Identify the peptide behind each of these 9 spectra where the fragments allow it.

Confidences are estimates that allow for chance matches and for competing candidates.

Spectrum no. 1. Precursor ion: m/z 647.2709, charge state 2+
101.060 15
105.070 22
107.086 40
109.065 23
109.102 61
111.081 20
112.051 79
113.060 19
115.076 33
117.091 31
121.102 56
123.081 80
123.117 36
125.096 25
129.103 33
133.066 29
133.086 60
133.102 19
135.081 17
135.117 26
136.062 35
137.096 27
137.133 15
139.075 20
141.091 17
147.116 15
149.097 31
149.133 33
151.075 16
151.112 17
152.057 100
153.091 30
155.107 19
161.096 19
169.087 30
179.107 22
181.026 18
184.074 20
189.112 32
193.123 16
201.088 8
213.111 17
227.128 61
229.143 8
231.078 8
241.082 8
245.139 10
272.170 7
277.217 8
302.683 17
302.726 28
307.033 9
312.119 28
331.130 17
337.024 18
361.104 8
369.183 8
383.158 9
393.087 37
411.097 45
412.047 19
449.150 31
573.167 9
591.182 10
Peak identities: nothing assigned
Leading candidate: not identified

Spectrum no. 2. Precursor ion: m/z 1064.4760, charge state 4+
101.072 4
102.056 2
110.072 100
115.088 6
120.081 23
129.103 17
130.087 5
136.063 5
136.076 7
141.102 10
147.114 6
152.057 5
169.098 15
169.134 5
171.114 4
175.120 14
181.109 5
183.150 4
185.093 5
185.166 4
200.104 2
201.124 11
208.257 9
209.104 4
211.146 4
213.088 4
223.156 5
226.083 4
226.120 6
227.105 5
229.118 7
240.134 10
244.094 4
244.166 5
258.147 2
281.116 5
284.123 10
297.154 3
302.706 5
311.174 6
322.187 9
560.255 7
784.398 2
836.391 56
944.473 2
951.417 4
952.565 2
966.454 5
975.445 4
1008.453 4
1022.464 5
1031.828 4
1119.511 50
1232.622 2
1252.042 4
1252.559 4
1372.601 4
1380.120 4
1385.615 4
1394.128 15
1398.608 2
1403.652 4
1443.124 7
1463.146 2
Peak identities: nothing assigned
Leading candidate: no confident match

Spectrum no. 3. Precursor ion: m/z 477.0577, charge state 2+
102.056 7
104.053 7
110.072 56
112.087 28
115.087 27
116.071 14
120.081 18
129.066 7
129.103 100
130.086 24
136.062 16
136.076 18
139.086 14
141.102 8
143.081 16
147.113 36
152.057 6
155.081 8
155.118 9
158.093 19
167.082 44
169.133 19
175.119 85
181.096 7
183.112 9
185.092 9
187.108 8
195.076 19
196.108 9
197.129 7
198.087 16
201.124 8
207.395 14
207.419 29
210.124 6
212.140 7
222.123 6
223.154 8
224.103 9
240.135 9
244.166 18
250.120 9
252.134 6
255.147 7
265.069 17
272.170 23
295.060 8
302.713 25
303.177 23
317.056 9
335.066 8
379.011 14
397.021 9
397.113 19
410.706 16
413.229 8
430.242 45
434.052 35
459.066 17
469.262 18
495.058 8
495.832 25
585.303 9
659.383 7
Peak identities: nothing assigned
Leading candidate: no peptide assigned

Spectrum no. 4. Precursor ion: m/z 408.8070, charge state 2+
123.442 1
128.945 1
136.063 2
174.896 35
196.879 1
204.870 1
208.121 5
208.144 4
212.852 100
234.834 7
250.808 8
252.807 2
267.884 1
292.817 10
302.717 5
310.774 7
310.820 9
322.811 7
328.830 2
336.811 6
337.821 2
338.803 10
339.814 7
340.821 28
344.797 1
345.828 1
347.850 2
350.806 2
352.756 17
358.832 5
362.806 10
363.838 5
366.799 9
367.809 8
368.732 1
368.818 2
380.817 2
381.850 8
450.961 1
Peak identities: nothing assigned
Leading candidate: no peptide assigned

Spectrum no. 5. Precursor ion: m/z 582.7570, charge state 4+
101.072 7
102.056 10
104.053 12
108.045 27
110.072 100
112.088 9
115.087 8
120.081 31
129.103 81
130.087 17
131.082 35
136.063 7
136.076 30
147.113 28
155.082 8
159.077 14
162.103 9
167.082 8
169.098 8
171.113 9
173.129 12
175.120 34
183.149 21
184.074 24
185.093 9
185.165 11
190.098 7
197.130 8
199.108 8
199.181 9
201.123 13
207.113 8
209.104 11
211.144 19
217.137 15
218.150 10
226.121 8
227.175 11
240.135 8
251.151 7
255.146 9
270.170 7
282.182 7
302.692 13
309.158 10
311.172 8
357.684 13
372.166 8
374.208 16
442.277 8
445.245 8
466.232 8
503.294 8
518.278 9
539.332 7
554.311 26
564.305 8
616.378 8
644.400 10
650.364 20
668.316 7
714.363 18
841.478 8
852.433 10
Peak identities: nothing assigned
Leading candidate: unassigned

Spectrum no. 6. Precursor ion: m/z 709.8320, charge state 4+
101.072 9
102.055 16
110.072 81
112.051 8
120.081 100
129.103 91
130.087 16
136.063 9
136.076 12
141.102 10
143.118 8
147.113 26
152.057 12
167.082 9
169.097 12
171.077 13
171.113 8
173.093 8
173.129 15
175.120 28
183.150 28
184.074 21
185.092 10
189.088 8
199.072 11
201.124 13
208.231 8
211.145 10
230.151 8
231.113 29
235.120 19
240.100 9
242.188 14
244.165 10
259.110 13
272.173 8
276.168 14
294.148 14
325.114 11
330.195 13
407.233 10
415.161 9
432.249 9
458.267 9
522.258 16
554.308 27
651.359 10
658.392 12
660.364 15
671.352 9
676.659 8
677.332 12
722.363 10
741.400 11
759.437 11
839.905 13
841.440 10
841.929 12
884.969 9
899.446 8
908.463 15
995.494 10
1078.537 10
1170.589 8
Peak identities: nothing assigned
Leading candidate: no peptide assigned

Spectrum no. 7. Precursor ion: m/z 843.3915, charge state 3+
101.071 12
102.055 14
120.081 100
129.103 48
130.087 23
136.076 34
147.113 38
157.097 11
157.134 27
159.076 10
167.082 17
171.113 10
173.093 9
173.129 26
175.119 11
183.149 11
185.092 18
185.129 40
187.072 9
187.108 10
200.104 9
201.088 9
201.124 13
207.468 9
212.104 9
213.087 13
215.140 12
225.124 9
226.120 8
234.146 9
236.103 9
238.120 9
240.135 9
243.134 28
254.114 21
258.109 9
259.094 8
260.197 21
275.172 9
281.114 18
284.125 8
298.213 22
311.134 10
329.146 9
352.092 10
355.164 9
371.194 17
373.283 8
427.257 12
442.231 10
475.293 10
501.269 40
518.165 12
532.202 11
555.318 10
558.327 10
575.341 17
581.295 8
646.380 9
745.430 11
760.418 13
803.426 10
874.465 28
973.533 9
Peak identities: nothing assigned
Leading candidate: no peptide assigned

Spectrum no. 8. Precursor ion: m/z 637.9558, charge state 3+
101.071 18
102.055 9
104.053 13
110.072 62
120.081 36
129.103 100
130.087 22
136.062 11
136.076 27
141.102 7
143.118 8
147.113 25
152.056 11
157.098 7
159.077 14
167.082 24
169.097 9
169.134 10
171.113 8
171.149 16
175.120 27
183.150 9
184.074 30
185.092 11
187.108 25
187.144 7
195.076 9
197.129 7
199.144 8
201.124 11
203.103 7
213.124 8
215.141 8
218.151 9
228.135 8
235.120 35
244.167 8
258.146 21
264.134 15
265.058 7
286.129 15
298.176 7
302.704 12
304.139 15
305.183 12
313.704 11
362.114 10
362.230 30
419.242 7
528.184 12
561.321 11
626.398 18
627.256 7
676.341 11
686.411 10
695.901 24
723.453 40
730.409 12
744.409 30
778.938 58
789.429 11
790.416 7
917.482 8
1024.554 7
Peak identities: nothing assigned
Leading candidate: no peptide assigned

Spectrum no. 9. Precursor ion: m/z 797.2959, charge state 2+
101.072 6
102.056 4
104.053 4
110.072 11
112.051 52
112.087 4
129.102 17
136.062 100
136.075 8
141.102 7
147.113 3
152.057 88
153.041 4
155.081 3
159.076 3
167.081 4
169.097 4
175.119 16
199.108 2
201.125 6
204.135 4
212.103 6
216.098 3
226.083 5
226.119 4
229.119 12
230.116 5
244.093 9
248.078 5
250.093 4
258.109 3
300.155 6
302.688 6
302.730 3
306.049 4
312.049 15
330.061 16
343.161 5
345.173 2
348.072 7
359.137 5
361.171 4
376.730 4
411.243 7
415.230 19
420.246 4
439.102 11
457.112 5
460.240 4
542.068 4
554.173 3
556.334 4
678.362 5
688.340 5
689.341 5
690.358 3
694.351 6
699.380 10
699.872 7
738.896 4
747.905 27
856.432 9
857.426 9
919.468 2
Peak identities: nothing assigned
Leading candidate: no confident match

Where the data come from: Species sampled: Neurospora crassa. Protein digestion was performed with trypsin. The peptides were measured on Q Exactive.